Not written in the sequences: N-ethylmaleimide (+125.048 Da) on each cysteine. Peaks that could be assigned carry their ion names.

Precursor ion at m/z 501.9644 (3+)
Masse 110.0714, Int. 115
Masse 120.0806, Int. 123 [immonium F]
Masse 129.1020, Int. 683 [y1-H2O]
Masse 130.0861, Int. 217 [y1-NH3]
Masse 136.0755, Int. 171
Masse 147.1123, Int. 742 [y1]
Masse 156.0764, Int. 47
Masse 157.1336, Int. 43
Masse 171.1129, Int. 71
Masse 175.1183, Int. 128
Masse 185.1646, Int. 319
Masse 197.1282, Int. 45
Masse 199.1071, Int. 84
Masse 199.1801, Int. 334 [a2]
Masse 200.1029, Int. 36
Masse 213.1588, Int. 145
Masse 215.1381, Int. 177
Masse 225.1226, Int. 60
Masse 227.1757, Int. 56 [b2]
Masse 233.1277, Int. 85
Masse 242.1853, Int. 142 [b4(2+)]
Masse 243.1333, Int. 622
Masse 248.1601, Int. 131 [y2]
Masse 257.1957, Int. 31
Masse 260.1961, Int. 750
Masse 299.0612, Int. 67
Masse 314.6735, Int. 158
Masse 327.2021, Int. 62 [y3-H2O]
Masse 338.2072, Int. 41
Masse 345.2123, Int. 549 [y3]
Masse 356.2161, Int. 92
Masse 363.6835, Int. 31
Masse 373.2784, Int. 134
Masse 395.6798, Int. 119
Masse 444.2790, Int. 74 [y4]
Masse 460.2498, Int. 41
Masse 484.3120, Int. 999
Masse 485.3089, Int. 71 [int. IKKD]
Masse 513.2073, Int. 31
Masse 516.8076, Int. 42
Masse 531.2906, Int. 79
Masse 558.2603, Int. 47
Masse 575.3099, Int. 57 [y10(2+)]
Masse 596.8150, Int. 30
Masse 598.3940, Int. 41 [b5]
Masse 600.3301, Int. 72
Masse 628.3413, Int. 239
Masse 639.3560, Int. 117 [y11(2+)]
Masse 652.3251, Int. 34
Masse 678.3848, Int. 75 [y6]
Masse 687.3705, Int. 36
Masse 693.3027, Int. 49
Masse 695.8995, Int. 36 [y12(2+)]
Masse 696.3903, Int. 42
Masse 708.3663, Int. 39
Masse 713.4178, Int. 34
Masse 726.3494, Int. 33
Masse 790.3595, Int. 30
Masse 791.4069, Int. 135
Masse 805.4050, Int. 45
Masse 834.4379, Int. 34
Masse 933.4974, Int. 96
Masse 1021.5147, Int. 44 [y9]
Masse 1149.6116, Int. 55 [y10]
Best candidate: IIKKDIDSFVPTK (secure, 99%)
Modified residues: none
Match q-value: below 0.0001
Order taken from the database: I6-D7, S8-F9

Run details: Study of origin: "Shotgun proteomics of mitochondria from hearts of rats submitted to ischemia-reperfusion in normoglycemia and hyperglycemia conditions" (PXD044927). Sample from Rattus norvegicus. The sample: material: cardiac mitochondria; treatment: ex vivo ischemia-reperfusion; medium: hyperglycemic Krebs-Henseleit buffer. Proteolysis was carried out with trypsin. The experiment used Q Exactive HF as its mass spectrometer.